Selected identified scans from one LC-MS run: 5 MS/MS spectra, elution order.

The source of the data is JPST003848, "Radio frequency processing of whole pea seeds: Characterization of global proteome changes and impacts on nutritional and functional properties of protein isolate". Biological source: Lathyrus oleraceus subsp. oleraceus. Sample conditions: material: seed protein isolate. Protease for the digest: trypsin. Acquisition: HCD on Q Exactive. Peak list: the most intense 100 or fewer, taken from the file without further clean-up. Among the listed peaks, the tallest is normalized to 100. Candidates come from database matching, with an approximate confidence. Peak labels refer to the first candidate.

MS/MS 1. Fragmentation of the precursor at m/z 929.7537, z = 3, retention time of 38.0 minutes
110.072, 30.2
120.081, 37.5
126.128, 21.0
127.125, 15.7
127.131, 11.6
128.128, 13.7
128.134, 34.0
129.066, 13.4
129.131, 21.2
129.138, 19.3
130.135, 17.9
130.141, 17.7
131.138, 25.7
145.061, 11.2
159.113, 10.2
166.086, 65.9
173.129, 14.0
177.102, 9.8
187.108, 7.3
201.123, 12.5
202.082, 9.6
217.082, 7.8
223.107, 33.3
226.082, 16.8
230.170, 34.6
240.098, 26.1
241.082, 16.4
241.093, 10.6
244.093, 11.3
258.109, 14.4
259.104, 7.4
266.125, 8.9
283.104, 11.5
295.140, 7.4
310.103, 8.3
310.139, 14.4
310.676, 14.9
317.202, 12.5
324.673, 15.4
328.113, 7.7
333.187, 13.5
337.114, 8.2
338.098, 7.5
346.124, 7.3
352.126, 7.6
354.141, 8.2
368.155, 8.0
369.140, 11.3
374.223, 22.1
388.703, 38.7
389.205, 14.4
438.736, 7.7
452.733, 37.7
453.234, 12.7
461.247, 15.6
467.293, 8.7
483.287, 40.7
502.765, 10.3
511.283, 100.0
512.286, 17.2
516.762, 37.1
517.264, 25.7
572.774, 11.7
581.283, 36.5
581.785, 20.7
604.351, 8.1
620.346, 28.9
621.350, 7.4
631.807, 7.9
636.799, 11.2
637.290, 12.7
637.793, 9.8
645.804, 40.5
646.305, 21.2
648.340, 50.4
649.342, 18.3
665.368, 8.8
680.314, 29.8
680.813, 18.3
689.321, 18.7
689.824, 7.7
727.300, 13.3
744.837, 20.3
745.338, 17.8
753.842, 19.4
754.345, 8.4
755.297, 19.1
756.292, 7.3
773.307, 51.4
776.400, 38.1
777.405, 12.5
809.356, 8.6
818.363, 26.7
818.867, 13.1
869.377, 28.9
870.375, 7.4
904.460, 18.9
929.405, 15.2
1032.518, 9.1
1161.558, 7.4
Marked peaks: 110.07 is imm(H), 120.08 is imm(F), 126.13 is tag reporter, 127.13 is tag reporter, 127.13 is tag reporter, 128.13 is tag reporter, 128.13 is tag reporter, 129.13 is tag reporter, 129.14 is tag reporter, 130.14 is tag reporter, 130.14 is tag reporter, 131.14 is tag reporter, 166.09 is y1, 223.11 is y2, 230.17 is tag ion, 241.09 is internal GNS-H2O, 259.10 is internal GNS, 310.14 is y3, 317.20 is b1, 324.67 is b4²⁺, 328.11 is internal EES-H2O, 346.12 is internal EES, 374.22 is b2, 388.70 is b5²⁺, 389.21 is b5²⁺ M+1, 452.73 is b6²⁺, 453.23 is b6²⁺ M+1, 483.29 is a3, 511.28 is b3, 512.29 is b3 M+1, 572.77 is b8-H2O²⁺, 620.35 is a4, 621.35 is a4 M+1, 637.29 is b9-H2O²⁺, 637.79 is b9-H2O²⁺ M+1, 648.34 is b4, 649.34 is b4 M+1, 776.40 is b5, 777.41 is b5 M+1, 904.46 is b6
Proposed peptides:
  [TMT6plex]-SGHHQQEEESEEQNEGNSVLSGF [90%]

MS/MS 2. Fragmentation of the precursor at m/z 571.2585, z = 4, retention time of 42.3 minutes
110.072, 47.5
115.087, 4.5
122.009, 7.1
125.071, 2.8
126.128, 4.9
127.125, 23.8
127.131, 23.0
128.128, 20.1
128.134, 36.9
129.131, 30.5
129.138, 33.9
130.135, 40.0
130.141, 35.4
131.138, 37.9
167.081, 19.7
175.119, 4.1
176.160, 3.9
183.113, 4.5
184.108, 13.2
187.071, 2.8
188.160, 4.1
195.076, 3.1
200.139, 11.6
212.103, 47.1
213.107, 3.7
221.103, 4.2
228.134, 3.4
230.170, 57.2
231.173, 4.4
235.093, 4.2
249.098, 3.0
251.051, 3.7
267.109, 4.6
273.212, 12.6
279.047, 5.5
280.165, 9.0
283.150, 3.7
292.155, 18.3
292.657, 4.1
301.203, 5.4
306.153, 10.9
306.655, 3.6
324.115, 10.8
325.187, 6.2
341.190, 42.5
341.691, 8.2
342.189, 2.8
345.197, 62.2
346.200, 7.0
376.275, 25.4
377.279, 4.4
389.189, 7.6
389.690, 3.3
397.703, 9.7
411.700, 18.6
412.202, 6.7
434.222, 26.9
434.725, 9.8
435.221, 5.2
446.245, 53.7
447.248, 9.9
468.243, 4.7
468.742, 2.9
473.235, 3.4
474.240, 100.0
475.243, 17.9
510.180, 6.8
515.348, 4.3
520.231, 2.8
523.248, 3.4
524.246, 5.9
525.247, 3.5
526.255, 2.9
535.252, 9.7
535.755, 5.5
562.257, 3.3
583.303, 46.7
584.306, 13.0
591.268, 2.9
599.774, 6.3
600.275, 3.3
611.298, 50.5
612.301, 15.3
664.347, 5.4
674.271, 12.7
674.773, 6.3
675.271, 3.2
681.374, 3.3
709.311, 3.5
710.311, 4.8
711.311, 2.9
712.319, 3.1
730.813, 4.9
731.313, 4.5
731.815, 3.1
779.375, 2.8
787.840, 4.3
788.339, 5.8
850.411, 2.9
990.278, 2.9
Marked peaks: 110.07 is imm(H), 126.13 is tag reporter, 127.13 is tag reporter, 127.13 is tag reporter, 128.13 is tag reporter, 128.13 is tag reporter, 129.13 is tag reporter, 129.14 is tag reporter, 130.14 is tag reporter, 130.14 is tag reporter, 131.14 is tag reporter, 184.11 is internal PN-CO, 187.07 is internal DA, 200.14 is internal NL-CO, 212.10 is internal PN, 213.11 is internal PN M+1, 228.13 is internal NL, 230.17 is tag ion, 231.17 is tag ion M+1, 249.10 is internal EH-H2O, 251.05 is internal C[+45.9877]E-CO, 267.11 is internal EH, 279.05 is internal C[+45.9877]E, 306.15 is b3²⁺, 306.66 is b3²⁺ M+1, 325.19 is internal PNL, 341.19 is y3²⁺, 341.69 is y3²⁺ M+1, 345.20 is b1, 346.20 is b1 M+1, 376.28 is y1, 377.28 is y1 M+1, 411.70 is b5²⁺, 412.20 is b5²⁺ M+1, 434.22 is y5²⁺, 434.73 is y5²⁺ M+1, 446.25 is a2, 447.25 is a2 M+1, 468.24 is b6²⁺, 468.74 is b6²⁺ M+1, 474.24 is b2, 475.24 is b2 M+1, 515.35 is y2-NH3, 535.25 is y7²⁺, 535.76 is y7²⁺ M+1, 583.30 is a3, 584.31 is a3 M+1, 599.77 is y8²⁺, 600.28 is y8²⁺ M+1, 611.30 is b3, 612.30 is b3 M+1, 664.35 is y3-NH3, 674.27 is y9²⁺, 674.77 is y9²⁺ M+1, 675.27 is y9²⁺ M+2, 681.37 is y3, 730.81 is y10²⁺, 731.31 is y10²⁺ M+1, 731.82 is y10²⁺ M+2, 779.38 is y4-NH3, 787.84 is y11²⁺, 788.34 is y11²⁺ M+1, 850.41 is y5-NH3
Proposed peptides:
  [+229.1629]-DEHPNLC[+45.9877]ESDADC[+45.9877]RK[+229.1629] [90%]

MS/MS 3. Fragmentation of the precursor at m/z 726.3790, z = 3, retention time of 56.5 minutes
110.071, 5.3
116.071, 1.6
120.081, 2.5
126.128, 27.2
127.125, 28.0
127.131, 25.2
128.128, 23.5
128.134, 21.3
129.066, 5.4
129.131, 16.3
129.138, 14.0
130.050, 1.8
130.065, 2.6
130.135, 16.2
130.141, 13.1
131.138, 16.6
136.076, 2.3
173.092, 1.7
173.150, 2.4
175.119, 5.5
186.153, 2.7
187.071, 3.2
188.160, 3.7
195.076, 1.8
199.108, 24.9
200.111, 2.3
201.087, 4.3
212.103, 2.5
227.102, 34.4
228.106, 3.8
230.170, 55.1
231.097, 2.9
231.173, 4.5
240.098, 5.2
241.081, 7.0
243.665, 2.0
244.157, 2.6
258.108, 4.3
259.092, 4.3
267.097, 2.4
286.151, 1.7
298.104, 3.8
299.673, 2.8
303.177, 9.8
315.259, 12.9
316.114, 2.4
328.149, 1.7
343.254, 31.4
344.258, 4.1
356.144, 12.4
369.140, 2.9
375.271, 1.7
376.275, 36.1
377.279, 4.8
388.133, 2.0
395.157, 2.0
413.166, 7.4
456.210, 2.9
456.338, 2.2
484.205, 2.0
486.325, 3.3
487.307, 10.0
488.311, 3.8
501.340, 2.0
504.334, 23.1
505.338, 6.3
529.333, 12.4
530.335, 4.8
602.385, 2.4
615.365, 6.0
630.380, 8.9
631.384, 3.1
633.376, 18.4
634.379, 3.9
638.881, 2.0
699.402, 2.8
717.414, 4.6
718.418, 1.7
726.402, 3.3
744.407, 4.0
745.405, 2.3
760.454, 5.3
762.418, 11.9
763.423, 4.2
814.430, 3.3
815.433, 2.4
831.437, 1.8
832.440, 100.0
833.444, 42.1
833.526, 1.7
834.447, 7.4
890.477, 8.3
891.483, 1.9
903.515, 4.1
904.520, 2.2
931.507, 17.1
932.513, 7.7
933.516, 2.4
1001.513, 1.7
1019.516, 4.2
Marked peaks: 126.13 is tag reporter, 127.13 is tag reporter, 127.13 is tag reporter, 128.13 is tag reporter, 128.13 is tag reporter, 129.07 is internal GA, 129.13 is tag reporter, 129.14 is tag reporter, 130.14 is tag reporter, 130.14 is tag reporter, 131.14 is tag reporter, 173.09 is internal AE-CO, 187.07 is internal EG, 199.11 is internal PE-CO, 200.11 is internal PE-CO M+1, 201.09 is internal AE, 227.10 is internal PE, 228.11 is internal PE M+1, 230.17 is tag ion, 231.10 is internal EE-CO, 231.17 is tag ion M+1, 240.10 is internal EQ-H2O, 241.08 is internal EE-H2O, 244.16 is y2-NH3²⁺, 258.11 is internal EQ, 259.09 is internal EE, 298.10 is internal EEG-H2O, 315.26 is a1, 316.11 is internal EEG, 343.25 is b1, 344.26 is b1 M+1, 356.14 is internal PEE, 376.28 is y1, 377.28 is y1 M+1, 413.17 is internal PEEG, 484.21 is internal PEEGA, 486.33 is y2-H2O, 487.31 is y2-NH3, 488.31 is y2-NH3 M+1, 501.34 is a2, 504.33 is y2, 505.34 is y2 M+1, 529.33 is b2, 530.34 is b2 M+1, 602.39 is a3, 615.37 is y3-H2O, 630.38 is b3, 631.38 is b3 M+1, 633.38 is y3, 634.38 is y3 M+1, 699.40 is b4-H2O, 717.41 is b4, 718.42 is b4 M+1, 744.41 is y4-H2O, 745.41 is y4-H2O M+1, 762.42 is y4, 763.42 is y4 M+1, 814.43 is b5-H2O, 815.43 is b5-H2O M+1, 832.44 is b5, 833.44 is b5 M+1, 834.45 is b5 M+2, 890.48 is y6, 891.48 is y6 M+1, 903.52 is a6, 904.52 is a6 M+1, 931.51 is b6, 932.51 is b6 M+1, 933.52 is b6 M+2, 1001.51 is y7-H2O, 1019.52 is y7
Proposed peptides:
  [TMT6plex]-LWTSDVPEEGAEEQK[TMT6plex] isolated at M+1 [99%]
Species: Pisum sativum

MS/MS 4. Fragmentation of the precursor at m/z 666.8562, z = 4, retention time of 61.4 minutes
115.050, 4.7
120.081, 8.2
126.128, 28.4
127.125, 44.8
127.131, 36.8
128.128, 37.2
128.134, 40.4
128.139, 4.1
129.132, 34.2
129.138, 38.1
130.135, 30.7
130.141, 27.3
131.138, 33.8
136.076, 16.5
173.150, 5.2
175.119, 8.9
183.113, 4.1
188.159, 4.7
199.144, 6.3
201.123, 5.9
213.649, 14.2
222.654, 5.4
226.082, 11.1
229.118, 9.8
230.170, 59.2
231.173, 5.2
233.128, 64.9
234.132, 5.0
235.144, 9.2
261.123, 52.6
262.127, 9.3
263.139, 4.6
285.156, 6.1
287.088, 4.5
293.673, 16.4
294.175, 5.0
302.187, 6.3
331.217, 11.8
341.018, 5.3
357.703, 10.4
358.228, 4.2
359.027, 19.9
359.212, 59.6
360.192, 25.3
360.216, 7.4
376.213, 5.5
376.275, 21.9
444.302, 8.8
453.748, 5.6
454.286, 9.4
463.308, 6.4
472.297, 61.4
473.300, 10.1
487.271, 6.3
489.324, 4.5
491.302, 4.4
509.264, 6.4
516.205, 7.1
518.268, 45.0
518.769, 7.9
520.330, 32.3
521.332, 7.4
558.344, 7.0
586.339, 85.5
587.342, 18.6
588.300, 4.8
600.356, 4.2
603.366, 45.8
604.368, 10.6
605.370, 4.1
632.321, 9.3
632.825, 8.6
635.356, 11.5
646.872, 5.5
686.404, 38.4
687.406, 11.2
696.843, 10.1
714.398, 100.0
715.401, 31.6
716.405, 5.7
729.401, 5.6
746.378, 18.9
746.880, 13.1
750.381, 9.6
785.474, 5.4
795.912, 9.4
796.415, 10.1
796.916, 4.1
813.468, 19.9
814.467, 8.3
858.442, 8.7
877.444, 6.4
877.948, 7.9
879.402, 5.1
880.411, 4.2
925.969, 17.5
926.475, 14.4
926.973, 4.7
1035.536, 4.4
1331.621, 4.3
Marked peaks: 126.13 is tag reporter, 127.13 is tag reporter, 127.13 is tag reporter, 128.13 is tag reporter, 128.13 is tag reporter, 128.14 is tag reporter, 129.13 is tag reporter, 129.14 is tag reporter, 130.14 is tag reporter, 130.14 is tag reporter, 131.14 is tag reporter, 136.08 is imm(Y), 199.14 is internal VV, 201.12 is internal VE-CO, 229.12 is internal VE, 230.17 is tag ion, 231.17 is tag ion M+1, 233.13 is internal PY-CO, 234.13 is internal PY-CO M+1, 235.14 is internal YV-CO, 261.12 is internal PY, 262.13 is internal PY M+1, 263.14 is internal YV, 331.22 is a1, 359.21 is b1, 360.19 is internal VPY, 360.22 is b1 M+1, 376.28 is y1, 444.30 is a2, 453.75 is y6²⁺, 454.29 is b2-H2O, 463.31 is y2, 472.30 is b2, 473.30 is b2 M+1, 509.26 is y7-H2O²⁺, 516.21 is internal DERD, 518.27 is y7²⁺, 518.77 is y7²⁺ M+1, 520.33 is y3, 521.33 is y3 M+1, 558.34 is a3, 586.34 is b3, 587.34 is b3 M+1, 588.30 is internal PYVVE, 632.32 is y9²⁺, 632.83 is y9²⁺ M+1, 635.36 is y4, 686.40 is a4, 687.41 is a4 M+1, 696.84 is y10²⁺, 714.40 is b4, 715.40 is b4 M+1, 716.41 is b4 M+2, 746.38 is y11²⁺, 746.88 is y11²⁺ M+1, 750.38 is y5, 785.47 is a5, 795.91 is y12²⁺, 796.42 is y12²⁺ M+1, 796.92 is y12²⁺ M+2, 813.47 is b5, 814.47 is b5 M+1, 877.44 is y13²⁺, 877.95 is y13²⁺ M+1, 925.97 is y14²⁺, 926.48 is y14²⁺ M+1, 926.97 is y14²⁺ M+2, 1035.54 is y7
Proposed peptides:
  [TMT6plex]-ELNQVPYVVELDERDDGSK[TMT6plex] isolated at M+1 [99%]
Species: Pisum sativum

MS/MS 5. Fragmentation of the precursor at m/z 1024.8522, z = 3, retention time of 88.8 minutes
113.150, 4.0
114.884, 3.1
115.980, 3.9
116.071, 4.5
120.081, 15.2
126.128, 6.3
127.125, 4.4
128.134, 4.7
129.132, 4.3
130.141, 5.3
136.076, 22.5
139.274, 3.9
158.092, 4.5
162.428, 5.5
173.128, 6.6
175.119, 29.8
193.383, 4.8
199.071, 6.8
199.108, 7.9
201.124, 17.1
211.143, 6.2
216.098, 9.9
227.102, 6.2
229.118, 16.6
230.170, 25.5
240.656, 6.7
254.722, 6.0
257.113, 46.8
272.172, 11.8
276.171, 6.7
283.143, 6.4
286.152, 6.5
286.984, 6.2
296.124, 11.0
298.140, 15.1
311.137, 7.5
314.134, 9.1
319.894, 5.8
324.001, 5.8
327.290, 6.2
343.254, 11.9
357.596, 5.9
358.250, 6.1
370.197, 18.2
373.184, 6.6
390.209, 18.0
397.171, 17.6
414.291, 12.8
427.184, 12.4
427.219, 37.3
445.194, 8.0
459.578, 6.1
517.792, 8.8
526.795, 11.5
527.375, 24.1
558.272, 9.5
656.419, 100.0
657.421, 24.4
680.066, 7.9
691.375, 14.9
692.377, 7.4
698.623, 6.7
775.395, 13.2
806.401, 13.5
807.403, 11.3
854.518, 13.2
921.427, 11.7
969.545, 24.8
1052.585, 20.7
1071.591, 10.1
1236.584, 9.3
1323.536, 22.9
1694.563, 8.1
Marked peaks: 120.08 is imm(F), 126.13 is tag reporter, 127.13 is tag reporter, 128.13 is tag reporter, 129.13 is tag reporter, 130.14 is tag reporter, 136.08 is imm(Y), 158.09 is y1-NH3, 173.13 is internal TV-CO, 175.12 is y1, 199.11 is internal PT, 201.12 is internal TV, 216.10 is internal QS, 227.10 is internal EP, 229.12 is internal VE, 230.17 is tag ion, 283.14 is internal YF-CO, 286.15 is y2-NH3, 296.12 is internal PTD-H2O, 311.14 is internal YF, 314.13 is internal PTD, 343.25 is b1, 373.18 is y3-NH3, 390.21 is y3, 414.29 is b2, 445.19 is internal DTVE, 527.38 is b3, 656.42 is b4, 657.42 is b4 M+1, 691.38 is y6, 692.38 is y6 M+1, 806.40 is y7, 807.40 is y7 M+1, 854.52 is b6, 921.43 is y8, 969.55 is b7, 1052.59 is b8-H2O
Proposed peptides:
  [TMT6plex]-IALEPTDTVEVYFQSLDDDTSISQR isolated at M+1 [98%]
Species: Pisum sativum